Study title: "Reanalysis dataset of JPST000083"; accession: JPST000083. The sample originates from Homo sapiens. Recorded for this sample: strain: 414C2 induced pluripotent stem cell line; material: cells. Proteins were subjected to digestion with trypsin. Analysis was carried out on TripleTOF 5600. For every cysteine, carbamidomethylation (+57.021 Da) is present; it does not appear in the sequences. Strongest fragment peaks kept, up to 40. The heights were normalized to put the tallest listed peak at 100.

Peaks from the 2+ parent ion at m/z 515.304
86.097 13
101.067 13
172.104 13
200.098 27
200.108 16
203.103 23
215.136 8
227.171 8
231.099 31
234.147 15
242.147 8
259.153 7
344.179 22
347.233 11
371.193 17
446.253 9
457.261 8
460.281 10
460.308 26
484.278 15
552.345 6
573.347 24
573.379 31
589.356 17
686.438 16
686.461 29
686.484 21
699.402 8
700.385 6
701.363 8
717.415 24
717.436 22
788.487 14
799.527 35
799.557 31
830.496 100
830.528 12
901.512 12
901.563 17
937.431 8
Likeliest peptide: TELIERLR, good
Modified residues: none | Formula: C44H80N14O14 | Calculated mass: 1028.5978 Da | Explained intensity: 23% | Protein: Myocardin-related transcription factor A (MRTFA, Q969V6) | Species: Homo sapiens | Precursor neutral mass: 1028.593 Da | Residues the ladder does not order: T1-E2, E5-R8
Peak annotations:
86.097 13 L/I immonium
101.067 13 ?
172.104 13 ?
200.098 27 ?
200.108 16 ?
203.103 23 a2
215.136 8 ?
227.171 8 ?
231.099 31 b2
234.147 15 ?
242.147 8 ?
259.153 7 ?
344.179 22 b3
347.233 11 ?
371.193 17 ?
446.253 9 ?
457.261 8 b4
460.281 10 ?
460.308 26 ?
484.278 15 ?
552.345 6 ?
573.347 24 y4
573.379 31 ?
589.356 17 ?
686.438 16 y5
686.461 29 ?
686.484 21 ?
699.402 8 ?
700.385 6 ?
701.363 8 ?
717.415 24 ?
717.436 22 ?
788.487 14 ?
799.527 35 y6
799.557 31 ?
830.496 100 ?
830.528 12 ?
901.512 12 ?
901.563 17 ?
937.431 8 ?